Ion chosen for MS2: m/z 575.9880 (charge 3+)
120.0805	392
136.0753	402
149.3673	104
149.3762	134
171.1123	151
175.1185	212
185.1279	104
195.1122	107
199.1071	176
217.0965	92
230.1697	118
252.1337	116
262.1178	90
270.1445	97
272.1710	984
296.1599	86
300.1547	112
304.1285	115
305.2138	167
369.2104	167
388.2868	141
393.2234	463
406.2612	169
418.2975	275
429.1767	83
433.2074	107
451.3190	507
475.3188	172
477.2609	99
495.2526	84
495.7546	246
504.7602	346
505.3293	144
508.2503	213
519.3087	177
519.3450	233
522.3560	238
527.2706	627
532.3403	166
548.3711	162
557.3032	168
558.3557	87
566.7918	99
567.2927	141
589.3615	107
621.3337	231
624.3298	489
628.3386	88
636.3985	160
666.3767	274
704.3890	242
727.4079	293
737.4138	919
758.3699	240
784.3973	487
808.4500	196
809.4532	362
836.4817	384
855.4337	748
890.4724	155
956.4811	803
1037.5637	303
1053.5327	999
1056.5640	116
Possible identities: {"(tmtpro)-DVFAVYGIAVDPR": "99%"}
PTMs: a TMTpro tag on the N-terminus; Backbone bonds with an ion: 9 of 12; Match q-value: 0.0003; Source protein: DNA-directed RNA polymerase I subunit RPA1 (POLR1A, O95602); Species: Homo sapiens
Peak labels:
y2: 272.17
b4: 737.41
immonium Y: 136.08
immonium F: 120.08
b5: 836.48
y7: 727.41
b3: 666.38
y1: 175.12
b2: 519.31
y5: 557.30
whole tag: 305.21
y8: 890.47
b7: 1056.56

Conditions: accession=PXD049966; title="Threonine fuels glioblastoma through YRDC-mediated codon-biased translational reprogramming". Species sampled: Homo sapiens. The sample: strain: GSC456; material: glioblastoma stem cells; health: glioblastoma; fraction: 04. The peptides result from digestion with trypsin. The spectra come from Orbitrap Fusion Lumos, and fragmentation was by HCD.